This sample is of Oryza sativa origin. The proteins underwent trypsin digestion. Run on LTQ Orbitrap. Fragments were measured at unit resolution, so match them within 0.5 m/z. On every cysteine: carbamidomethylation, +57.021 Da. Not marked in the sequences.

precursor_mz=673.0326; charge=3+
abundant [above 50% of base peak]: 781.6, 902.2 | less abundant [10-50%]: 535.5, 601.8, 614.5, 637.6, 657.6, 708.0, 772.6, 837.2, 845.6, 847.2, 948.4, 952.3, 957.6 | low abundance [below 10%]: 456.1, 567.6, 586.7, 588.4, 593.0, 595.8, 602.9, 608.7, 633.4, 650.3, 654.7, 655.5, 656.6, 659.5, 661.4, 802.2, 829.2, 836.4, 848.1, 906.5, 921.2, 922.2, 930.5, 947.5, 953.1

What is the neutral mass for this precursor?
Using (m/z − 1.00728) × 3, the mass is 2016.076 Da.

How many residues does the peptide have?
17 residues in total.

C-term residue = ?
Arginine, i.e. R.

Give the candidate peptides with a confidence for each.
LTLQFTEDYPNKPPVVR
Estimated confidence: 99%

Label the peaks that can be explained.
906.5 is y8+, 535.5 is y9++, 593.0 is y10++, 657.6 is y11++, 708.0 is y12++, 781.6 is y13++, 845.6 is y14++, 902.2 is y15++, 601.8 is y15+++, 952.3 is y16++, 948.4 is b8+, 772.6 is y13-H2O++, 930.5 is b8-H2O+

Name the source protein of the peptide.
E2 ubiquitin-conjugating enzyme (OSJNBb0060J21.28, A3ANH8), residues 55 to 71; number of other genes with the same peptide: 1.

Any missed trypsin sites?
No missed cleavages.

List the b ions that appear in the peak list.
b8.

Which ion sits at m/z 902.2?
m/z 902.2 represents y15++, namely the last 15 residues (LQFTEDYPNKPPVVR), charge 2+.